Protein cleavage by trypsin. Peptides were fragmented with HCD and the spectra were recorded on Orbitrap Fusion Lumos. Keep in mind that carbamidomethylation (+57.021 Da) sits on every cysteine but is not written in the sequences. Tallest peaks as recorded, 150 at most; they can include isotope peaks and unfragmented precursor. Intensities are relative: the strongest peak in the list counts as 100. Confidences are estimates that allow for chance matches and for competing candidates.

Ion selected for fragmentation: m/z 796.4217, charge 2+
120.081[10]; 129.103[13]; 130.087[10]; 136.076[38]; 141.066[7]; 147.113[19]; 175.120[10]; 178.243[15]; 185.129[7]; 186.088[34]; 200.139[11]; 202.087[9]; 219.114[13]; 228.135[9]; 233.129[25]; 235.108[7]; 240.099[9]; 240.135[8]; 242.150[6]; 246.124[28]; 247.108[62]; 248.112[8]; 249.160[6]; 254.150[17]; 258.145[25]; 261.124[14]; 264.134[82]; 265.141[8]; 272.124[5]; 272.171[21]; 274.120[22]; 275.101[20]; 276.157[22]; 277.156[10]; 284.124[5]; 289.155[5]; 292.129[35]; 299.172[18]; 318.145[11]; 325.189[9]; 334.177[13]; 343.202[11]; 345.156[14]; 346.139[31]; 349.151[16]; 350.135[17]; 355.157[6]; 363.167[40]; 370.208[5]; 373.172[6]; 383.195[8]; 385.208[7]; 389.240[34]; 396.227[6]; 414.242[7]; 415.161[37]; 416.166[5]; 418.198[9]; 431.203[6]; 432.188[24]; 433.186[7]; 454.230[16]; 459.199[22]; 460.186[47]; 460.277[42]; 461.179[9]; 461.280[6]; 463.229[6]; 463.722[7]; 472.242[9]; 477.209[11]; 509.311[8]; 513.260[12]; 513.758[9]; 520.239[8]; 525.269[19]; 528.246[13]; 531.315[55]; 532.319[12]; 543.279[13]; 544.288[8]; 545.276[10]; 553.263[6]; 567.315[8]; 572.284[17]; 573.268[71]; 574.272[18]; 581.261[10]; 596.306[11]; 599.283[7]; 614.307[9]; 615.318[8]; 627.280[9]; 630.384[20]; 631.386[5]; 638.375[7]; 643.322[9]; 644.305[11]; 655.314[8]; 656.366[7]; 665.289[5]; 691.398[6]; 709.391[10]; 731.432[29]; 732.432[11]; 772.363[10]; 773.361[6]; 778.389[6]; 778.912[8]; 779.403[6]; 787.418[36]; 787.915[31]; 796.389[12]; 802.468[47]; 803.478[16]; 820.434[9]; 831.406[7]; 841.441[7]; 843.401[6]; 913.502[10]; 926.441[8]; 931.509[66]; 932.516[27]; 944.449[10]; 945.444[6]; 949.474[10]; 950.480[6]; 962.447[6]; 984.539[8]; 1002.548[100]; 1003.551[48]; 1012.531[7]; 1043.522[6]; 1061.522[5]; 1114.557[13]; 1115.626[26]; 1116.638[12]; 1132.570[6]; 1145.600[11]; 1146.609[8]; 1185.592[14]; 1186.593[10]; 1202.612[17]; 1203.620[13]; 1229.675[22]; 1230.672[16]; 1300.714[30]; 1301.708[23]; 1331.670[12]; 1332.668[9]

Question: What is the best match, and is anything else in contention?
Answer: QYANLAEATVAALEK
P(correct): 0.99

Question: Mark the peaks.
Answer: 147.11 -> y1, 276.16 -> y2, 389.24 -> y3, 460.28 -> y4, 531.32 -> y5, 630.38 -> y6, 731.43 -> y7, 802.47 -> y8, 931.51 -> y9, 1002.55 -> y10, 1115.63 -> y11, 1229.68 -> y12, 1300.71 -> y13, 292.13 -> b2, 363.17 -> b3, 477.21 -> b4, 1061.52 -> b10, 1132.57 -> b11, 129.10 -> y1-H2O, 130.09 -> y1-NH3, 258.15 -> y2-H2O, 913.50 -> y9-H2O, 984.54 -> y10-H2O, 274.12 -> b2-H2O, 275.10 -> b2-NH3, 345.16 -> b3-H2O, 346.14 -> b3-NH3, 459.20 -> b4-H2O, 460.19 -> b4-NH3, 572.28 -> b5-H2O, 573.27 -> b5-NH3, 643.32 -> b6-H2O, 644.31 -> b6-NH3, 772.36 -> b7-H2O, 843.40 -> b8-H2O, 944.45 -> b9-H2O, 1043.52 -> b10-H2O, 1114.56 -> b11-H2O, 1185.59 -> b12-H2O, 264.13 -> a2, 787.42 -> prec-H2O^2, 185.13 -> internal-LA, 186.09 -> internal-AN, 200.14 -> internal-NL-CO, 228.14 -> internal-NL, 235.11 -> internal-YA, 242.15 -> internal-VAA, 272.12 -> internal-AEA, 299.17 -> internal-ANL, 349.15 -> internal-YAN, 370.21 -> internal-ANLA, 373.17 -> internal-AEAT, 385.21 -> internal-LAEA, 136.08 -> Imm-Y, 461.28 -> y4 13C, 532.32 -> y5 13C, 574.27 -> b5-NH3 13C, 631.39 -> y6 13C, 732.43 -> y7 13C, 773.36 -> b7-H2O 13C, 787.92 -> prec-H2O^2 13C, 803.48 -> y8 13C, 932.52 -> y9 13C, 945.44 -> b9-H2O 13C, 1003.55 -> y10 13C, 1116.64 -> y11 13C, 1186.59 -> b12-H2O 13C, 1230.67 -> y12 13C, 1301.71 -> y13 13C

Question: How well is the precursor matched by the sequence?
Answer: A theoretical m/z of 796.4199 puts the error at +2.2 ppm.

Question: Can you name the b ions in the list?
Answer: b2, b3, b4, b10 and b11.

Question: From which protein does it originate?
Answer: 3-methyl-2-oxobutanoate hydroxymethyltransferase (panB, Q2RM79), residues 237 to 251.

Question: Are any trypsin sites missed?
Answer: Missed sites: 0.